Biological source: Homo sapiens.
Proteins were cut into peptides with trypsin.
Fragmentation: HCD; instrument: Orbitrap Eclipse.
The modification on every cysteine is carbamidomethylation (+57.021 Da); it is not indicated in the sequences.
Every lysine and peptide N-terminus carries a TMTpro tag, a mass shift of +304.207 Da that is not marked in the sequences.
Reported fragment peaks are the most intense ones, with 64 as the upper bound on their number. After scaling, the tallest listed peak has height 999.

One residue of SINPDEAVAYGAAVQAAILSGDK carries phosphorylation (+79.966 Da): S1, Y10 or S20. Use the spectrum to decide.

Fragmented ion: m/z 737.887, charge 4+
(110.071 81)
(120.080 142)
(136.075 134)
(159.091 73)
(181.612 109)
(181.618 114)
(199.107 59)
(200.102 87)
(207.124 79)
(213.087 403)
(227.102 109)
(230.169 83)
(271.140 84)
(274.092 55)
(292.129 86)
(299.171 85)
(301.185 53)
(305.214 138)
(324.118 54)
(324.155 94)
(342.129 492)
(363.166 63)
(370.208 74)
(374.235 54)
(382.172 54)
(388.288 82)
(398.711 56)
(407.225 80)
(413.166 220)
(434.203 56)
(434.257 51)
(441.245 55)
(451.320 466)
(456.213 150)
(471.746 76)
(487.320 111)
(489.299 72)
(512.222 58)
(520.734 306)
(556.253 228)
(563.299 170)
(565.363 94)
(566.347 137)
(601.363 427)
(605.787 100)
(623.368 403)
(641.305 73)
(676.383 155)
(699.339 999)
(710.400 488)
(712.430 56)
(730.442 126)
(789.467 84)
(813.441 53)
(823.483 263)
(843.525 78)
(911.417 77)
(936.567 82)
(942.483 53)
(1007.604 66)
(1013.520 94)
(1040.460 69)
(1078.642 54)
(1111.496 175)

It sits on S1: S(ph)INPDEAVAYGAAVQAAILSGDK. Checked against b3 at 699.339, b5 at 911.417 and b7 at 1111.496: S1 fits, no fit for Y10. Take b3 at 699.339, y4 at 710.400 and y5 at 823.483: this evidence fits S1 and not S20.

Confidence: 99%
Fragment assignments: 136.075 imm. Y, 200.102 internal QA, 213.087 internal PD, 271.140 internal QAA, 292.129 internal AYG, 299.171 internal AVQ, 305.214 whole tag, 324.118 internal PDE-18, 342.129 internal PDE, 363.166 internal AYGA, 370.208 internal AAVQ, 413.166 internal PDEA, 451.320 y1, 487.320 b2-98, 563.299 y20^4+, 566.347 y2, 601.363 b3-98, 623.368 y3, 699.339 b3, 710.400 y4, 813.441 b5-98, 823.483 y5, 911.417 b5, 936.567 y6, 942.483 b6-98, 1007.604 y7, 1013.520 b7-98, 1040.460 b6, 1078.642 y8, 1111.496 b7